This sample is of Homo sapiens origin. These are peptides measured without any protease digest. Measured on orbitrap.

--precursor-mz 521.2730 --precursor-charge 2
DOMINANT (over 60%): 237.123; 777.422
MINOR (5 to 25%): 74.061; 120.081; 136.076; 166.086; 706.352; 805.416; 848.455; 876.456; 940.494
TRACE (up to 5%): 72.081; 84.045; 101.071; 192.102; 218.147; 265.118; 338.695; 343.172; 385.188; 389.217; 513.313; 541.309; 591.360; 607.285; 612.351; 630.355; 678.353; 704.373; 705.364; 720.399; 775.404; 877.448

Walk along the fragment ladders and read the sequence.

Precursor (2+) at m/z 521.2730: neutral mass 1040.531 Da.

Reading from the C-terminal end, the y series starts at water plus a proton (19.018):
y1 166.086: +147.068 = F
y2 237.123: +71.037 = A
y 591.360: +354.237 = a gap of unknown composition
y 720.399: +129.039 = E
y 777.422: +57.023 = G
y 940.494: +163.072 = Y
Step from the final y ion to the whole peptide (MH+): 101.04 = T

b series from the N-terminal end, starting value H+ (1.007):
b2 265.118: +264.111 = a mass that would fit T + Y
b 607.285: +342.167 = a mass that would fit R + W
b 706.352: +99.067 = V
b 805.416: +99.064 = V
b 876.456: +71.040 = A
Whole peptide (MH+, less water) minus the last b ion: 147.07 = F

Between the cleavages of b 607.285 and y 591.360, by the precursor mass: 156.10 = R

We match the spectrum to TYGERVVAF, calculated mass 1040.529 Da.

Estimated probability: 0.99
Fragment ions:
immonium V	72.081
a1	74.061
immonium E-H2O	84.045
immonium F	120.081
immonium Y	136.076
y1	166.086
y2	237.123
b2	265.118
int(GER)	343.172
y7++	389.217
y5	591.360
b5	607.285
a6	678.353
b6	706.352
y6	720.399
y7	777.422
b7	805.416
b8	876.456
y8	940.494